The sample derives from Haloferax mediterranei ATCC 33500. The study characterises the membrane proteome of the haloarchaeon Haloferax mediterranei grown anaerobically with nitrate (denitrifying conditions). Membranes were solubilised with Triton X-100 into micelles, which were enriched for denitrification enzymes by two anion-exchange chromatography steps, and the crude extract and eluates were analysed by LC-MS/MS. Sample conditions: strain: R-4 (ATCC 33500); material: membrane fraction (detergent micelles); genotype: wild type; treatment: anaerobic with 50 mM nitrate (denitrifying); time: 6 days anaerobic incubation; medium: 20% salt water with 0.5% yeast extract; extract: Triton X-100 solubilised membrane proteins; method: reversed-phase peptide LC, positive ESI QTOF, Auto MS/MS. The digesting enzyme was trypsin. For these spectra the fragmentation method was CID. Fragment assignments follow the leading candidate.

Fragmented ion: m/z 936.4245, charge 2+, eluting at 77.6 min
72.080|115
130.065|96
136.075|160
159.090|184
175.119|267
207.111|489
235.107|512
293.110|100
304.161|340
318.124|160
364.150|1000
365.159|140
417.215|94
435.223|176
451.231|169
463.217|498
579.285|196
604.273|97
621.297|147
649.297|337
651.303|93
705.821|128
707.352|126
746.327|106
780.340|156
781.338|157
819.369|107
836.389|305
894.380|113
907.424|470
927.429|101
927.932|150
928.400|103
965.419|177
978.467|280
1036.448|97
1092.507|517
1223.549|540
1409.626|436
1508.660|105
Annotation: 175.119 y1 +R; 304.161 y2 +E; 451.231 y3 +F; 579.285 y4 +Q; 707.352 y5 +Q; 836.389 y6 +E; 907.424 y7 +A; 978.467 y8 +A; 1092.507 y9 +N; 1223.549 y10 +M; 1409.626 y11 +W; 819.369 y13^2 +EV; 235.107 b2 +AY; 364.150 b3 +E; 463.217 b4 +V; 649.297 b5 +W; 780.340 b6 +M; 894.380 b7 +N; 965.419 b8 +A; 1036.448 b9 +A; 746.327 y12-NH3^2; 207.111 a2; 435.223 a4; 927.429 precursor-H2O^2; 318.124 int(WM); 72.080 imm(V); 136.075 imm(Y); 159.090 imm(W); 781.338 b6 13C; 927.932 precursor-H2O^2 13C
Proposed sequence: AYEVWMNAAEQQFER, 0.99
Precursor error: +1.9 ppm; Bonds covered: 13 of 14; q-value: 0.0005; Protein: Poly(3-hydroxyalkanoate) polymerase subunit PhaE (phaE, I3R9Z3); Residues the ladder does not order: A1-Y2